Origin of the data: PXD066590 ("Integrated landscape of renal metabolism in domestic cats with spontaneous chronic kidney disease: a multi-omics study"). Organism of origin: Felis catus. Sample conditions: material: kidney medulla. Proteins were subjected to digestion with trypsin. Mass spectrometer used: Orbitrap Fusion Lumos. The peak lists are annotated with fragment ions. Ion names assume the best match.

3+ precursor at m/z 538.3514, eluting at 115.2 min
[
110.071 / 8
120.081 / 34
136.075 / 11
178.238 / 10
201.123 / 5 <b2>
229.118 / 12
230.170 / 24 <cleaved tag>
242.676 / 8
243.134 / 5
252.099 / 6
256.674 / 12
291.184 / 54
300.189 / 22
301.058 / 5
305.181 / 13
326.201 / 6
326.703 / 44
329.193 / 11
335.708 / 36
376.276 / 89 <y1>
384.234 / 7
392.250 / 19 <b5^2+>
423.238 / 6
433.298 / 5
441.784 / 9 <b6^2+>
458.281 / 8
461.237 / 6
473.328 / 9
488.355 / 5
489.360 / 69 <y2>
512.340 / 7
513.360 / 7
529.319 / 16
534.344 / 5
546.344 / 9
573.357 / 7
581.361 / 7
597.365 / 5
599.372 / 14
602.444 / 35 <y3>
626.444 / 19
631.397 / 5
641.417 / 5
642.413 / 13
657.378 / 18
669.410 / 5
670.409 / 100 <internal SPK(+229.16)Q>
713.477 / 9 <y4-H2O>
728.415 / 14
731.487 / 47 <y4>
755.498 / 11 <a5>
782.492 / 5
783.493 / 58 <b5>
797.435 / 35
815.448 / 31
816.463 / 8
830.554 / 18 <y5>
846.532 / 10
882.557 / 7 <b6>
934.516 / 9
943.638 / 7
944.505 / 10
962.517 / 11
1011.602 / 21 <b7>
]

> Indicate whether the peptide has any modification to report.
Yes, report a TMT 6/10/11-plex tag on K4 and a TMT 6/10/11-plex tag on K10.

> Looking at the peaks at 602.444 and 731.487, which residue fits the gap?
For a gap of 129.043, the match is glutamate (E), with residue mass 129.043.

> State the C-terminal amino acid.
Lysine, written K.

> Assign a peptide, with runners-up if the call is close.
LSPK(+229.16)QVEILK(+229.16)
Posterior probability: 0.99
Alternatives: none found

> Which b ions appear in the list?
b2, b5, b6 and b7.

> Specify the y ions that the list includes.
y1, y2, y3, y4 and y5.

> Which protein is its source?
Unconventional myosin-Ia (MYO1A, A0ABI7Y613), residues 943 to 952.

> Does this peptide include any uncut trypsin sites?
1 altogether: after K4.